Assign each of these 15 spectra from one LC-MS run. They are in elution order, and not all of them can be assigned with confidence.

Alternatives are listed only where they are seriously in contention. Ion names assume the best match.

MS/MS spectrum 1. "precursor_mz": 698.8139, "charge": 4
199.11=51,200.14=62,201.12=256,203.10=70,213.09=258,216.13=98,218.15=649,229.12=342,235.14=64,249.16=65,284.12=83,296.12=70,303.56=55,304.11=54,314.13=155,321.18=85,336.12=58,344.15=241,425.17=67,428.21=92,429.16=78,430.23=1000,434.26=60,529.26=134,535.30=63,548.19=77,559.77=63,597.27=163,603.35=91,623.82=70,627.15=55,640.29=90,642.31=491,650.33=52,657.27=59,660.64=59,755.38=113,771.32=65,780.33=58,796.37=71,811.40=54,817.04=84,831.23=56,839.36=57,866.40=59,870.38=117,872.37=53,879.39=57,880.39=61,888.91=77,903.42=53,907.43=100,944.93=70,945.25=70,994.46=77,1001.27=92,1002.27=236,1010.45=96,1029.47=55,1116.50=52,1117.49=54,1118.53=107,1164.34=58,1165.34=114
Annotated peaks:
mz,ion
199.11,int PT
200.14,y2-H2O+
201.12,a2+
213.09,int DP
216.13,int SK
218.15,y2+
229.12,b2+
284.12,int PDA
296.12,int DPT-H2O
304.11,int TDS
314.13,int DPT
344.15,b3+
425.17,int PDPD
428.21,int DSKP
429.16,int DDPT
430.23,y4+
529.26,int PTDSK
559.77,y10++
623.82,y11++
642.31,y6+
657.27,b6+
817.04,y21+++
839.36,y14-NH3++
903.42,y15-H2O++
1010.45,b17-H2O++
1117.49,y19-NH3++
1118.53,y10+
Proposed sequence: IDDPTDSKPEDW[Dioxidation]DKPEHIPDPDAK (30%)

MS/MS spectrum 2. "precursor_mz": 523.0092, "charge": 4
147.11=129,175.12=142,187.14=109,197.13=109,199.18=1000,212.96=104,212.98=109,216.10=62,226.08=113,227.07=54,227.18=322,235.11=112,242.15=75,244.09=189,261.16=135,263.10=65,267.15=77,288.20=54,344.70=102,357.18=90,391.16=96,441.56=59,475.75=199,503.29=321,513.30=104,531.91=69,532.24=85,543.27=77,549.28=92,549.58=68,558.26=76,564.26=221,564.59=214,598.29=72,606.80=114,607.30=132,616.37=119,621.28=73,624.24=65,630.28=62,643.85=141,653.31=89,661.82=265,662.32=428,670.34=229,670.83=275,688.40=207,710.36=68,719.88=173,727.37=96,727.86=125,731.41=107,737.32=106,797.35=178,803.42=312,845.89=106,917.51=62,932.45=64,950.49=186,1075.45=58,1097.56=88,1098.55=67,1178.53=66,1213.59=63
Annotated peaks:
mz,ion
175.12,y1+
199.18,a2+
227.18,b2+
288.20,y2+
503.29,y4+
616.37,y5+
731.41,y6+
797.35,y14++
845.89,y15++
917.51,y8+
1075.45,b10+
Proposed sequence: ILATPPEEDAPSVDITNIR with a calcium ion in place of two protons (+37.947 Da); the site is not settled (90%)
Protein's organism: Bos taurus

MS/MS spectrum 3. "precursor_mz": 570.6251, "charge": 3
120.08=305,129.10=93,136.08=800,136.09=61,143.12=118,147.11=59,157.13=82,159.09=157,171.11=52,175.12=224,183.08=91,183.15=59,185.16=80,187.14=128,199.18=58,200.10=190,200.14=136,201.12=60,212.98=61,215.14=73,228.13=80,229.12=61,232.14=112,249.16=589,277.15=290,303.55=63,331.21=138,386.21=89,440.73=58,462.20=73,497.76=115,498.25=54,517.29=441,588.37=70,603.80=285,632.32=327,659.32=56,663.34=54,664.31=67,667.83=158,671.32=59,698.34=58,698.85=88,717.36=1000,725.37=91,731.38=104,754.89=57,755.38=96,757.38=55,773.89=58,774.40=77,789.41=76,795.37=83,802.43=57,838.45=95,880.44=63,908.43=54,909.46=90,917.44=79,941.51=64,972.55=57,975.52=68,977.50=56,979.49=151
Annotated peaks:
mz,ion
136.08,Imm-Y
143.12,int GL-CO
159.09,Imm-W
171.11,int GL
175.12,y1+
200.14,int VQ-CO
228.13,int VQ
232.14,y2+
249.16,a2+
277.15,b2+
331.21,y3+
462.20,int VQPD[Cation:Na]
517.29,y4+
603.80,y11++
632.32,y5+
659.32,y12-NH3++
667.83,y12++
717.36,y13++
731.38,y6+
795.37,b7+
802.43,y7+
979.49,b9+
Proposed sequence: YIVQPDGLAVDWVGR, carrying a sodium ion in place of a proton (+21.982 Da) at an undetermined site (90%)
Protein's organism: Bos taurus

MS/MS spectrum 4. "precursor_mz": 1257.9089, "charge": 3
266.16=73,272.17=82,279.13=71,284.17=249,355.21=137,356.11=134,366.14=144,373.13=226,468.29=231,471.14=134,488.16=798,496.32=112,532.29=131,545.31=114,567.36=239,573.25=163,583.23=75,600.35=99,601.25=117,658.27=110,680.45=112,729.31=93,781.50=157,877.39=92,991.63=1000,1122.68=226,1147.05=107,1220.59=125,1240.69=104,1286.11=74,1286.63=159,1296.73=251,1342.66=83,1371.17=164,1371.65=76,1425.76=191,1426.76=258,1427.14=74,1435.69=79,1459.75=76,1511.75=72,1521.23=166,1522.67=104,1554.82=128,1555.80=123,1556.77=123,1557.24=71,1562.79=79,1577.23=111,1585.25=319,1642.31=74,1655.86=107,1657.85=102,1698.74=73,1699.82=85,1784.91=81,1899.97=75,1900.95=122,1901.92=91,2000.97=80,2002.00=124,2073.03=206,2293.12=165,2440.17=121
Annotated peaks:
mz,ion
266.16,y2-H2O+
284.17,y2+
355.21,y3+
356.11,b3-NH3+
373.13,b3+
468.29,y4+
471.14,b4-NH3+
488.16,b4+
496.32,y9++
567.36,y5+
573.25,a5+
583.23,b5-H2O+
601.25,b5+
658.27,b6+
680.45,y6+
729.31,b7+
781.50,y7+
991.63,y9+
1122.68,y10+
1296.73,y11+
1425.76,y12+
1426.76,y12+ isotope
1554.82,y13+
1655.86,y14+
1784.91,y15+
2000.97,y17+
Proposed sequence: NEEDIGAGDQGLMFGYATDETEEC[Propionamide]MPLTIVLAHK picked at isotope +3 (70%) or NEEDIGAGDQ[Deamidated]GLMFGYATDETEEC[Propionamide]MPLTIVLAHK picked at isotope +2 (30%)
Either deamidation, or the instrument picked a heavier isotope.
Protein's organism: Bos taurus

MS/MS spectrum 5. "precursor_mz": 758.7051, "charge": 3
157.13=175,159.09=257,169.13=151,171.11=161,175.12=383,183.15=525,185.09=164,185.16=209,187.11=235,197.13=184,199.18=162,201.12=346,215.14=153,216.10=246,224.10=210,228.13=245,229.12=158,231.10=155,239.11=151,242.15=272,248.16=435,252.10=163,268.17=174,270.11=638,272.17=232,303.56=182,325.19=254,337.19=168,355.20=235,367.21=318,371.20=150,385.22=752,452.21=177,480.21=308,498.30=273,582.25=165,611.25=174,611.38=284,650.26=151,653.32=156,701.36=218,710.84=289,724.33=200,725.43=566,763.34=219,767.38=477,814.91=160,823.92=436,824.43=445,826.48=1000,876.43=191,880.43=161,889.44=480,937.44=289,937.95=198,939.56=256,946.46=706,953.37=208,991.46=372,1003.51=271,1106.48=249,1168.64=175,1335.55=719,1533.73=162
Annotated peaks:
mz,ion
197.13,int LT-H2O
201.12,int DL-CO
215.14,int LT
216.10,int TN
228.13,int LN
229.12,int DL
239.11,int HT
248.16,y2+
252.10,b3-H2O+
268.17,int GPL
270.11,b3+
325.19,int PLN
367.21,y3-H2O+
385.22,y3+
480.21,b5-NH3+
498.30,y4+
611.25,b6-NH3+
611.38,y5+
701.36,y19+++
710.84,y13++
724.33,b7-NH3+
725.43,y6+
767.38,y14++
814.91,y15-H2O++
823.92,y15++
826.48,y7+
880.43,y16-H2O++
889.44,y16++
937.95,y17-NH3++
939.56,y8+
946.46,y17++
991.46,b9+
1106.48,b10+
1168.64,y11+
1335.55,b13+
1533.73,y14+
Proposed sequence: DGPLNMILDDGGDLTNLIHTK + a sodium ion in place of a proton (+21.982 Da) (site open) (90%)
Protein's organism: Bos taurus

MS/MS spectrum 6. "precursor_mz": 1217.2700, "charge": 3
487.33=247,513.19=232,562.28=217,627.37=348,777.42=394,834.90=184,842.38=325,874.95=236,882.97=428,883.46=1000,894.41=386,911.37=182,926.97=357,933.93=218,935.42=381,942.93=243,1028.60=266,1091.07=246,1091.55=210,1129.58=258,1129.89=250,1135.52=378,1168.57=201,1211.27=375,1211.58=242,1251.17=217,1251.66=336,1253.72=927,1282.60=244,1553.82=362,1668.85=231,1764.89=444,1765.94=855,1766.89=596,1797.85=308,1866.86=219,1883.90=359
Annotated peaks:
mz,ion
487.33,y4+
627.37,y11++
777.42,y15++
842.38,b15++
882.97,y17++
933.93,b17-NH3++
935.42,b9+
1028.60,y9+
1135.52,b11+
1253.72,y11+
1282.60,b12+
1553.82,y15+
1764.89,y17+
1866.86,b17-NH3+
1883.90,b17+
Proposed sequence: FN[Deamidated]GGGHINHSIFWTNLSPNGGGEPQGELLEAIKR picked at isotope +2 (75%) or FNGGGHIN[Deamidated]HSIFWTNLSPNGGGEPQGELLEAIKR picked at isotope +2 (10%) or FNGGGHINHSIFWTNLSPN[Deamidated]GGGEPQGELLEAIKR picked at isotope +2 (5%)
Protein's organism: Bos taurus

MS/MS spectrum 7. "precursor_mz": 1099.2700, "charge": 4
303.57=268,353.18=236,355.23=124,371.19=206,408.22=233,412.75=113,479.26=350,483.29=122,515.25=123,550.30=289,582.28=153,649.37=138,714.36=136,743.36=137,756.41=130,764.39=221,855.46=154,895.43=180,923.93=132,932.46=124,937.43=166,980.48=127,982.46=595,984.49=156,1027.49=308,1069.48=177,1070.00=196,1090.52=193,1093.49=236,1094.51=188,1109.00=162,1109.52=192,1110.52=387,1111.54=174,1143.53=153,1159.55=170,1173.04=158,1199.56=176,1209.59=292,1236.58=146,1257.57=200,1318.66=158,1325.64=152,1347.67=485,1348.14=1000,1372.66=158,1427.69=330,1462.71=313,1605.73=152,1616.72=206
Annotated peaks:
mz,ion
353.18,int EQI-H2O
355.23,b3+
371.19,int EQI
408.22,y3+
479.26,y4+
483.29,b4+
550.30,y5+
649.37,y6+
756.41,b6+
764.39,y7+
855.46,b7+
895.43,y8+
982.46,y9+
1093.49,y10-NH3+
1094.51,parent-H2O++++
1109.00,b19++
1110.52,y10+
1173.04,b20++
1209.59,y11+
1325.64,b11-NH3+
1372.66,y12+
1616.72,y14+
Proposed sequence: LQIQC[Propionamide]VVEDDKVGTDMLEEQITAFDEYVQSMDVAAFNK picked at isotope +1 (90%)
Matched intensity: 44%

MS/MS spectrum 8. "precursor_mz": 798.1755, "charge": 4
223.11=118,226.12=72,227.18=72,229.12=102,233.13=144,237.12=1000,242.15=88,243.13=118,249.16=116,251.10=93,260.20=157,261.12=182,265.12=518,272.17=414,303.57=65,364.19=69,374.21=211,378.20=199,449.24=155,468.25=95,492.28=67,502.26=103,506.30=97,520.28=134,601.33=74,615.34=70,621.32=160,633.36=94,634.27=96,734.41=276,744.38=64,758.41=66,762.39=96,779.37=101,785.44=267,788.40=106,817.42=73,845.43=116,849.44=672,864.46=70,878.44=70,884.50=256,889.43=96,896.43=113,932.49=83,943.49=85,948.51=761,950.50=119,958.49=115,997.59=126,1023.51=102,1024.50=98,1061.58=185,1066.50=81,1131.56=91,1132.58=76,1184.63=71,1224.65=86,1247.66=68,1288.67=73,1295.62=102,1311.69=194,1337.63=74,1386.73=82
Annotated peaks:
mz,ion
223.11,int SY-CO
227.18,int II
229.12,int LD
233.13,int PY-CO
237.12,a2+
243.13,int LE
251.10,int SY
260.20,y2+
261.12,int PY
265.12,b2+
364.19,int ISY
374.21,int PYI
378.20,b3+
449.24,b4+
502.26,b5-H2O+
506.30,y4+
520.28,b5+
621.32,y5+
633.36,b6+
734.41,y6+
744.38,b7-H2O+
762.39,b7+
785.44,y7-CH4SO+
817.42,b15-H2O++
845.43,b8-H2O+
849.44,y7+
948.51,y8+
997.59,y9-CH4SO+
1061.58,y9+
1224.65,y10+
1311.69,y11+
Proposed sequence: TYLAALETLDN[Deamidated]GKPYIISYLVDLDM[Oxidation]VLK picked at isotope +1 (65%) or TYLAALETLDNGKPYIISYLVDLDM[Oxidation]VLK picked at isotope +2 (25%)
Either deamidation, or the instrument picked a heavier isotope.
Protein's organism: Bos taurus

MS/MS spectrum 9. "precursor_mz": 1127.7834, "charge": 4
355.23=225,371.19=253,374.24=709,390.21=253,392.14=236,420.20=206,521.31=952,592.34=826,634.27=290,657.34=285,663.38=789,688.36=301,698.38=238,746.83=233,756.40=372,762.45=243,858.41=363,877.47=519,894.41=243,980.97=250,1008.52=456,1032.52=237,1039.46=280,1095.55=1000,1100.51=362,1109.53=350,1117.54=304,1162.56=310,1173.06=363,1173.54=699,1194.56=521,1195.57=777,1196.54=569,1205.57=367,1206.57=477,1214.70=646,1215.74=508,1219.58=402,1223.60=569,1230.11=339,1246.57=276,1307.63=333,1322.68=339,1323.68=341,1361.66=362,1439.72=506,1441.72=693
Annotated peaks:
mz,ion
355.23,b3+
374.24,y3+
390.21,int FNK
392.14,int FDE
521.31,y4+
592.34,y5+
657.34,b5+
663.38,y6+
756.40,b6+
762.45,y7+
877.47,y8+
1008.52,y9+
1095.55,y10+
1100.51,b19-NH3++
1173.54,b20++
1206.57,y11-NH3+
1223.60,y11+
1322.68,y12+
1323.68,y12+ isotope
1441.72,b12+
Proposed sequence: LQIQC[Propionamide]VVEDDKVGTDMLEEQ[Deamidated]ITAFDEYVQSMDVAAFNKI picked at isotope +1 (50%) or LQIQC[Propionamide]VVEDDKVGTDMLEEQITAFDEYVQSMDVAAFNKI picked at isotope +2 (40%)
Either deamidation, or the instrument picked a heavier isotope.

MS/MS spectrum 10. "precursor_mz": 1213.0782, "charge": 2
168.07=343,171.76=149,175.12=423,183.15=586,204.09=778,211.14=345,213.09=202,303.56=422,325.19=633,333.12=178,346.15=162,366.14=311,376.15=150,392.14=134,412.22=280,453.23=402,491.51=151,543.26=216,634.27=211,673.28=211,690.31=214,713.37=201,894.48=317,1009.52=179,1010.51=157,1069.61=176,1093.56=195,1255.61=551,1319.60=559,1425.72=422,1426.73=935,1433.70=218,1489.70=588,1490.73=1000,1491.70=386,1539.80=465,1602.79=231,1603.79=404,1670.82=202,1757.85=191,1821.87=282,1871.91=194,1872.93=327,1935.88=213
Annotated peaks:
mz,ion
175.12,y1+
325.19,int PIN
376.15,b3+
453.23,y3+
543.26,int PINSM
673.28,b6-NH3+
690.31,b6+
894.48,y7+
1009.52,y8+
1255.61,y10-CH4SO+
1319.60,y10+
1425.72,y12-CH4SO+
1426.73,y12-CH4SO+ isotope
1489.70,y12+
1602.79,y13+
1603.79,y13+ isotope
Proposed sequence: YDPINSMLGIYM[Oxidation]DTLNIFMR picked at isotope +2 (90%)
Matched intensity: 43%
Protein's organism: Bos taurus

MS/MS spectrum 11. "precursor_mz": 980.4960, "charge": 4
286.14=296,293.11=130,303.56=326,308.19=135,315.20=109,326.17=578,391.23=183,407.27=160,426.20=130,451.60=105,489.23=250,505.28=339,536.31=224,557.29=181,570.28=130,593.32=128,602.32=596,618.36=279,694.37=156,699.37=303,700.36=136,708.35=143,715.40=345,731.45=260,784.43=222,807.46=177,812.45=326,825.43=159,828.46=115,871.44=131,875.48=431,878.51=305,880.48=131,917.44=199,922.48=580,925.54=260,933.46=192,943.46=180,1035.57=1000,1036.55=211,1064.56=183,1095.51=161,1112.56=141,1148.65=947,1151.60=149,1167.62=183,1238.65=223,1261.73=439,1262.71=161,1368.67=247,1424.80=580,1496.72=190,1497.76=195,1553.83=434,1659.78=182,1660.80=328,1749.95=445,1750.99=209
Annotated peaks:
mz,ion
286.14,b3+
391.23,y3+
505.28,y4+
557.29,b6+
618.36,y5+
731.45,y6+
871.44,b9+
878.51,y7+
1095.51,b12-NH3+
1112.56,b12+
1151.60,y9+
1238.65,y10+
1496.72,y12+
1659.78,y13+
Proposed sequence: DLGLSAVQSPSGLVGVYN[Deamidated]GETLVYEESSWFIINMIK picked at isotope +2 (80%) or DLGLSAVQSPSGLVGVYNGETLVYEESSWFIINMIK picked at isotope +3 (5%)
Either deamidation, or the instrument picked a heavier isotope.
Protein's organism: Bos taurus

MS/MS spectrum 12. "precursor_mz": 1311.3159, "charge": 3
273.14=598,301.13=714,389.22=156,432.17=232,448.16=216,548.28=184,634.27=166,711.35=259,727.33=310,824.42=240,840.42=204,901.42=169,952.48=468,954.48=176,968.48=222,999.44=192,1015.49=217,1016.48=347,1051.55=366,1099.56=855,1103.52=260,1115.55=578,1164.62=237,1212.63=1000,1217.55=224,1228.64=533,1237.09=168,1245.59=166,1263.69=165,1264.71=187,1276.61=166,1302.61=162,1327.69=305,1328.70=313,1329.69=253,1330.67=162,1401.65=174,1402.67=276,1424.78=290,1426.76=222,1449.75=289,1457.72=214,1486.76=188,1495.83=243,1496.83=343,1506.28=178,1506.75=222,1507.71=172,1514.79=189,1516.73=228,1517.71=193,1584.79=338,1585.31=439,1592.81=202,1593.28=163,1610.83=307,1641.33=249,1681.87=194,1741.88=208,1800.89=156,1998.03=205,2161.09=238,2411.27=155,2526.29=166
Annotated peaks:
mz,ion
273.14,a2+
301.13,b2+
389.22,int IFQ
448.16,b3+
548.28,y4+
711.35,y5+
824.42,y6+
952.48,y7+
1099.56,y8+
1212.63,y9+
1424.78,y11+
1449.75,y24++
1495.83,y12+
1496.83,y12+ isotope
1506.75,y25++
1584.79,y27++
1592.81,y13-H2O+
1610.83,y13+
1641.33,y28++
1681.87,y14+
1741.88,y30++
Proposed sequence: NWM[Oxidation]NSLGVNPYIN[Deamidated]HLYSDLADALVIFQLYEMIR picked at isotope +2 (80%) or NWM[Oxidation]NSLGVN[Deamidated]PYINHLYSDLADALVIFQLYEMIR picked at isotope +2 (10%)
Protein's organism: Bos taurus

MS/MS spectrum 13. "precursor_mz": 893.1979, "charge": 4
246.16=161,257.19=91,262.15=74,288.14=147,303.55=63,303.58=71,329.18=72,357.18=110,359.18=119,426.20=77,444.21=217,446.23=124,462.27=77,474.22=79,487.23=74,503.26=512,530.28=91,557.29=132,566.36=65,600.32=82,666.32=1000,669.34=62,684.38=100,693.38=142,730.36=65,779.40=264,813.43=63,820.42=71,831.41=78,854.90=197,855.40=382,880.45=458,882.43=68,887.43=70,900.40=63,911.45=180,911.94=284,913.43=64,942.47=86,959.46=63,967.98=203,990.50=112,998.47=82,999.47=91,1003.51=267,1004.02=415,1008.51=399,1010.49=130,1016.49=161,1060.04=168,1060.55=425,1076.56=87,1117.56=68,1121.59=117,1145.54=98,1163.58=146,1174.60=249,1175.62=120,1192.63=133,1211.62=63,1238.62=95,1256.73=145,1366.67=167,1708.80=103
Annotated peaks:
mz,ion
246.16,y2+
288.14,b3+
359.18,int NLM
444.21,int NTDL
446.23,y4+
474.22,b4+
487.23,int QNLM
503.26,y5+
666.32,y6+
779.40,y7+
880.45,y8+
900.40,b8-NH3+
990.50,y9-H2O+
998.47,b9-H2O+
999.47,b9-NH3+
1008.51,y9+
1016.49,b9+
1121.59,y10+
1145.54,b10+
1192.63,y11+
1211.62,y21++
1366.67,y12+
Proposed sequence: GMVWNTDLVETLELQNLMLC[Propionamide]ALQTIYGAEAR picked at isotope +3 (75%) or GMVWNTDLVETLELQN[Deamidated]LMLC[Propionamide]ALQTIYGAEAR picked at isotope +2 (10%)
Either deamidation, or the instrument picked a heavier isotope.
Protein's organism: Bos taurus

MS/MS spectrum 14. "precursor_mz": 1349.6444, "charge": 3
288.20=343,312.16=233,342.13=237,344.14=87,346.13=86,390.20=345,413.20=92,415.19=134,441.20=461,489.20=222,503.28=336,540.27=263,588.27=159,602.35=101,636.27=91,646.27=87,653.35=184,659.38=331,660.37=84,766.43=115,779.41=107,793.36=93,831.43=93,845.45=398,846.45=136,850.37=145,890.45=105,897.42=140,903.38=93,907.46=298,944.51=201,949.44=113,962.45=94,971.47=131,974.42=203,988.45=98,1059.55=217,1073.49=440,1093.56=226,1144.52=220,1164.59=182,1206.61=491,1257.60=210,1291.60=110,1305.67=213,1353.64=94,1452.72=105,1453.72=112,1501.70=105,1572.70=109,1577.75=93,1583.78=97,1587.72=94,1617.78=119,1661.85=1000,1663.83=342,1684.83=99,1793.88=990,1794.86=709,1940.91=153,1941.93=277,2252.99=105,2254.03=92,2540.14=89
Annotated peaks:
mz,ion
342.13,int PDE
346.13,int DET
390.20,y4+
415.19,b4+
489.20,int PDEF
503.28,y5+
588.27,int PDEFV
602.35,y6+
653.35,y12++
659.38,y7+
793.36,b15-NH3++
845.45,y8+
903.38,b8+
944.51,y9+
962.45,y17-NH3++
974.42,b9+
1059.55,y10+
1073.49,b10+
1144.52,b11+
1206.61,y11+
1257.60,b12+
1305.67,y12+
1501.70,b14+
1793.88,y16+
1940.91,y17+
2252.99,b21+
Proposed sequence: DKGNPDEFAVALDETLGDFAFPDEFVFDVWGVIGDAK picked at isotope +1 (99%)
Matched intensity: 47%
Protein's organism: Bos taurus

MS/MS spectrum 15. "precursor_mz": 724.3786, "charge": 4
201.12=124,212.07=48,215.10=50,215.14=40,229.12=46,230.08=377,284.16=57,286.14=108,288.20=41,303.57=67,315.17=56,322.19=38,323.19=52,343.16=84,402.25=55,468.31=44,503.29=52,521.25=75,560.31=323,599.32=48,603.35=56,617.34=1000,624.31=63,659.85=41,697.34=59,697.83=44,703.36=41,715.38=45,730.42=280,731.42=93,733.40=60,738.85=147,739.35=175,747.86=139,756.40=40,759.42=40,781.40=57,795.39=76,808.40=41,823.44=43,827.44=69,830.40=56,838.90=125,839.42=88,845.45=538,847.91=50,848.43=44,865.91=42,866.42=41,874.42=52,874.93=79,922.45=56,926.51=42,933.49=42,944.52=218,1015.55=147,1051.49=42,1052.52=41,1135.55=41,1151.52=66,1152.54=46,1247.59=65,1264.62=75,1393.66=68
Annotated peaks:
mz,ion
201.12,int IS
212.07,b2-H2O+
215.10,int VD
215.14,int TL
229.12,int DI
230.08,b2+
286.14,int AVD
288.20,y2+
315.17,a3+
343.16,b3+
402.25,y3+
503.29,y4+
560.31,y5+
599.32,y6-H2O+
617.34,y6+
624.31,b11-NH3++
697.34,b12++
730.42,y7+
738.85,b13-H2O++
739.35,b13-NH3++
747.86,b13++
795.39,b14-H2O++
827.44,y8-H2O+
838.90,b15-H2O++
845.45,y8+
847.91,b15++
874.42,b16-H2O++
874.93,b16-NH3++
926.51,y9-H2O+
944.52,y9+
1015.55,y10+
1151.52,b10+
1247.59,b11-NH3+
1264.62,b11+
1393.66,b12+
Proposed sequence: DNISQDIDHILETLSALAVDLGGTNLR picked at isotope +1 (99%)
Matched intensity: 77%
Protein's organism: Bos taurus

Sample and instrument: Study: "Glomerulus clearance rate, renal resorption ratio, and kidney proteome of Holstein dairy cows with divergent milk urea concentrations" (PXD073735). The sample was obtained from Bos taurus. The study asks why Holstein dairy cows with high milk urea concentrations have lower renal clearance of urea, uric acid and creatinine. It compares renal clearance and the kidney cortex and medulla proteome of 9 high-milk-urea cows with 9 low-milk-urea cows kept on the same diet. Conditions of this sample: strain: German Holstein; material: kidney cortex and medulla; medium: total mixed ration, 15% crude protein. The proteins were cleaved with trypsin. For these measurements the instrument was Q Exactive HF.